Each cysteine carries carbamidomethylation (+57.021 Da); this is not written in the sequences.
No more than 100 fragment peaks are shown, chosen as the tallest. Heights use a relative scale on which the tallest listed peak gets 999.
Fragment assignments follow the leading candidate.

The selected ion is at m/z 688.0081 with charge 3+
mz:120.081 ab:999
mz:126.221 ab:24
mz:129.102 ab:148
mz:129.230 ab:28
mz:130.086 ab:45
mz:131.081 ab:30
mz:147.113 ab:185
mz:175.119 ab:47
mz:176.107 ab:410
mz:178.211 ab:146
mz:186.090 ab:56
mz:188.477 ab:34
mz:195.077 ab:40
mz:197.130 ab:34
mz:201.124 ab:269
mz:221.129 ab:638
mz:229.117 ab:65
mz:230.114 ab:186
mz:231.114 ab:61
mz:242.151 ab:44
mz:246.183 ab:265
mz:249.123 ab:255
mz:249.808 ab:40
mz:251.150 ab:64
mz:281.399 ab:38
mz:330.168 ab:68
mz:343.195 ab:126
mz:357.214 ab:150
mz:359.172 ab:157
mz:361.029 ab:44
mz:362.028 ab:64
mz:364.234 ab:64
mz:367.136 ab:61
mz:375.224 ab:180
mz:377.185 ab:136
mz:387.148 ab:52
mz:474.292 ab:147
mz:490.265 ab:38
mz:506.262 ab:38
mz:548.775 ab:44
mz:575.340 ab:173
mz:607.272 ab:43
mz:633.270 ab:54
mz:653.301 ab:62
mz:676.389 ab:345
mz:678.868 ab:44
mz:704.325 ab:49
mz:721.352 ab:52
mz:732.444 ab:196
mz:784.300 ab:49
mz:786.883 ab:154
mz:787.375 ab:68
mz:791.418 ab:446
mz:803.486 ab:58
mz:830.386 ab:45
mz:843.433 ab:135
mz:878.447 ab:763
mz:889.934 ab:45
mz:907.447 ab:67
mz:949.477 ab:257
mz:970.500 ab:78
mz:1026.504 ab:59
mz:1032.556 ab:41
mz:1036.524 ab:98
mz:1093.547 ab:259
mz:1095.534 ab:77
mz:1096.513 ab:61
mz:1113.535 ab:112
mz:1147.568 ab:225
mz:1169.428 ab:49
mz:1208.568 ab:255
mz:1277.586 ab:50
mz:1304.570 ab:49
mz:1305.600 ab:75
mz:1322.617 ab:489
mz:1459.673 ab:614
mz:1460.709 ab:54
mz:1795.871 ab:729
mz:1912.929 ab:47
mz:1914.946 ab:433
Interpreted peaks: y1 +K at 147.11; y2 +V at 246.18; y3 +E at 375.22; y4 +V at 474.29; y5 +T at 575.34; y6 +T at 676.39; y7 +D at 791.42; y8 +S at 878.45; y9 +A at 949.48; y10 +S at 1036.52; y11 +G at 1093.55; y12 +D at 1208.57; y13 +N at 1322.62; y14 +H at 1459.67; y15^2 +I at 786.88; y16^2 +L at 843.43; y17^2 +Q at 907.45; y18 +T at 1914.95; b2 +FT at 249.12; b3 +Q at 377.19; b4 +L at 490.27; b9 at 1026.50; b10 +S at 1113.54; y1-18 at 129.10; y1-17 at 130.09; y3-18 at 357.21; y13-17 at 1305.60; y13-17^2 at 653.30; y17-18 at 1795.87; b2-18 at 231.11; b3-18 at 359.17; b10-18 at 1095.53; b10-17 at 1096.51; a2 at 221.13; TV internal at 201.12; VE internal at 229.12; TQ internal at 230.11; QL internal at 242.15; IH internal at 251.15; TVE internal at 330.17; LIH internal at 364.23; HND internal at 367.14; Imm-F at 120.08
Ranking:
#1 FTQLIHNDGSASDTTVEVK: 0.99
Mass error: +0.5 ppm
Intensity explained: 79%
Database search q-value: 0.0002
Source protein: Uncharacterized protein LOC113498509 isoform X2 (LOC113498509, A0A7E5W149)
Species: Trichoplusia ni
Neutral mass: 2061.002 Da
Order not fixed by the main ion series: none

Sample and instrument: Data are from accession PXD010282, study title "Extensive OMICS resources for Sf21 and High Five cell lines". Organisms in this study: Spodoptera frugiperda and Trichoplusia ni. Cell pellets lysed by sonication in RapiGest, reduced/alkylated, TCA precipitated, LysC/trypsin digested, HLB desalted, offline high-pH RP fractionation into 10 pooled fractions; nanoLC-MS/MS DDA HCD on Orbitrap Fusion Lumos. Recorded for this sample: strain: High Five; material: cells; extract: tryptic peptides, high pH reversed-phase prefractionated; method: MaxQuant Andromeda peak list, HCD FTMS. For digestion, trypsin was used. Where isotope peaks gave a fragment's charge, it was converted to its singly charged m/z.